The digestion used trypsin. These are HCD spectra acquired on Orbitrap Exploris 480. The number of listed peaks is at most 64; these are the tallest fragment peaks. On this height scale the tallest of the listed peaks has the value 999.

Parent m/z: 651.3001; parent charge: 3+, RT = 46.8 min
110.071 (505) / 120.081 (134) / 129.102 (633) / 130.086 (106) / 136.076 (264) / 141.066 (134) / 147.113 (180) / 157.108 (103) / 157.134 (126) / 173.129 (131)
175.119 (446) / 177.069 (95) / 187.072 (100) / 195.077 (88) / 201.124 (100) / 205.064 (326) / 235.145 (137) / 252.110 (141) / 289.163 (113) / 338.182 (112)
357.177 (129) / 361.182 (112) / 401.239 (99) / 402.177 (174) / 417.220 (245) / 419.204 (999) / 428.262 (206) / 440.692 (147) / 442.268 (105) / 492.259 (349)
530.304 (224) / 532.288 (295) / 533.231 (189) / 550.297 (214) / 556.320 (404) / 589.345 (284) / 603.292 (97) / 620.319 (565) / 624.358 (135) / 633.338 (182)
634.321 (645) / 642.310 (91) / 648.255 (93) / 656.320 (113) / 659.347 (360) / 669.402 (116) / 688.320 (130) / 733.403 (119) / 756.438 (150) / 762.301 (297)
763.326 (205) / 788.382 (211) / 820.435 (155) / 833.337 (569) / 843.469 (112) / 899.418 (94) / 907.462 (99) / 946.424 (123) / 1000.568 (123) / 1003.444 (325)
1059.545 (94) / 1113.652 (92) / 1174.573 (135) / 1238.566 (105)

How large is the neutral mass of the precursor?
M = (m/z − 1.00728) × 3 = 1950.878 Da.

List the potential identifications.
M(+15.99)GSSVVHDDTSSIQGM(+15.99)IR (99%)

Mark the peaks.
175.119 y(1)+ | 492.259 y(4)+ | 620.319 y(5)+ | 733.403 y(6)+ | 820.435 y(7)+ | 907.462 y(8)+ | 1238.566 y(11)+ | 688.320 y(12)++ | 205.064 b(2)+ | 157.108 y(1)-H2O+ | 428.262 y(4)-CH4SO+ | 556.320 y(5)-CH4SO+ | 603.292 y(5)-NH3+ | 669.402 y(6)-CH4SO+ | 756.438 y(7)-CH4SO+ | 843.469 y(8)-CH4SO+ | 1059.545 y(10)-CH4SO+ | 1174.573 y(11)-CH4SO+ | 656.320 y(12)-CH4SO++ | 141.066 b(2)-CH4SO+ | 177.069 a(2)+ | 110.071 imm H

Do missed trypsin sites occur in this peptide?
The peptide contains none.

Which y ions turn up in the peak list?
y1, y4, y5, y6, y7, y8, y11 and y12.

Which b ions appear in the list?
b2.